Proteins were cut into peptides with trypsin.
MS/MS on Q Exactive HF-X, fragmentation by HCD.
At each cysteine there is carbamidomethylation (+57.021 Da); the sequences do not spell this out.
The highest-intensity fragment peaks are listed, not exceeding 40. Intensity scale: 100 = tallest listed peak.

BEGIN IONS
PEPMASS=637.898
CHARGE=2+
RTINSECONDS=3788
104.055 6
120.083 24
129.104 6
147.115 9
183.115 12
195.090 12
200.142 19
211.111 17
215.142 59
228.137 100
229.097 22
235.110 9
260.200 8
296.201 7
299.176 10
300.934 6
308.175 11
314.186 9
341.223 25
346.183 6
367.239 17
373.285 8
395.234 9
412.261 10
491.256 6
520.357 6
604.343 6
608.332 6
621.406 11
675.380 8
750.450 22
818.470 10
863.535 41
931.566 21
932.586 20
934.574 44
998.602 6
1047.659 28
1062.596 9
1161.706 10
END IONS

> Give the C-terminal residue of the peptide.
It is lysine (K).

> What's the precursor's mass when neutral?
Subtract 1.00728 from the m/z and multiply the result by 2: 1273.781 Da.

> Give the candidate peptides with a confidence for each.
INLAIETFLLK
Probability correct: 99%

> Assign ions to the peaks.
  120.083 Imm-F
  129.104 y1-H2O
  147.115 y1
  200.142 a2
  211.111 b2-NH3
  228.137 b2
  260.200 y2
  299.176 int(NLA)
  341.223 b3
  373.285 y3
  395.234 b4-NH3
  412.261 b4
  491.256 int(IETF)
  520.357 y4
  621.406 y5
  750.450 y6
  863.535 y7
  934.574 y8
  1047.659 y9
  1161.706 y10

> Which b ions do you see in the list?
b2, b3 and b4.

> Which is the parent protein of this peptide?
lipoate--protein ligase (CKN69_08190, A0A2R7ZZB9, Carnobacterium divergens), residues 14 to 24 (shared; other genes: 2).

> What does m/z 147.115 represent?
m/z 147.115 corresponds to y1, i.e. the last residue (K), charge 1+.